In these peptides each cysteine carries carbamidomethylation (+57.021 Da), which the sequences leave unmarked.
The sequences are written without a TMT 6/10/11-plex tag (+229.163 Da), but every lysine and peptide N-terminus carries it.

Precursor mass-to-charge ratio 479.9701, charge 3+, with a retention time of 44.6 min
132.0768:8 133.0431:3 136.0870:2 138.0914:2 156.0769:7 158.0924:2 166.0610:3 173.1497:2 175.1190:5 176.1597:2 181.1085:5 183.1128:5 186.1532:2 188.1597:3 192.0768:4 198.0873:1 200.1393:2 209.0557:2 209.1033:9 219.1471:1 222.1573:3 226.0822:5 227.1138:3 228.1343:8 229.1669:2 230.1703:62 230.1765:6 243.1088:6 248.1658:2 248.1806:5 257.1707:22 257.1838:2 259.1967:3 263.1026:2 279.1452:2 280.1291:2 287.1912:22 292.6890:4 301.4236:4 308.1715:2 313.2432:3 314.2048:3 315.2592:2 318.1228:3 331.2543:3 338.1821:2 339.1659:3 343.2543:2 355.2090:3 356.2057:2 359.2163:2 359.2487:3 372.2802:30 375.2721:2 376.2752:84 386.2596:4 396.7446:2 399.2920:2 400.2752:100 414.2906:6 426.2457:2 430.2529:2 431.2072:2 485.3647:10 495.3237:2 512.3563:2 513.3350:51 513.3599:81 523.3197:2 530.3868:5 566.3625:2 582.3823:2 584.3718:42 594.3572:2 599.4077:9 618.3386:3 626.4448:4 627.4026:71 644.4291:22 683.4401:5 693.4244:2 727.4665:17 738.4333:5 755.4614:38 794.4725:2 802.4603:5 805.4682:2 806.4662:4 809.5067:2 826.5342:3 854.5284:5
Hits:
1. GILNQVAHK	0.99
PTMs: only the fixed ones
Monoisotopic mass: 1436.8869 Da
Mass error: +1.1 ppm
Matched intensity: 78%
Peak labels:
ion	m/z
y1+	376.2752
y2+	513.3350
y2++	257.1707
y3+	584.3718
y3++	292.6890
y4+	683.4401
b1+	287.1912
b2+	400.2752
b3+	513.3599
b4+	627.4026
b5+	755.4614
b6+	854.5284
y1-NH3+	359.2487
y2-H2O+	495.3237
y3-H2O+	566.3625
y5-NH3+	794.4725
b5-NH3+	738.4333
a1+	259.1967
a2+	372.2802
a3+	485.3647
a4+	599.4077
a5+	727.4665
a6+	826.5342
internal AH-CO	181.1085
internal LN-CO	200.1393
internal AH	209.1033
internal LN	228.1343
internal NQ	243.1088
internal VAH	308.1715
cleaved tag	230.1703

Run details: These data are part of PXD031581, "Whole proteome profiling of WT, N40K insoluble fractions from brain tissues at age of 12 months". The sample originates from Mus musculus. Recorded for this sample: run type: fraction series; material: hippocampus; time: 12 months of age; extract: RIPA-insoluble fraction (8 M urea, 2% SDS); tmt mix: wild type and N40K transgenic; fraction: 29. Proteins were digested with trypsin. Acquired on Q Exactive HF with HCD.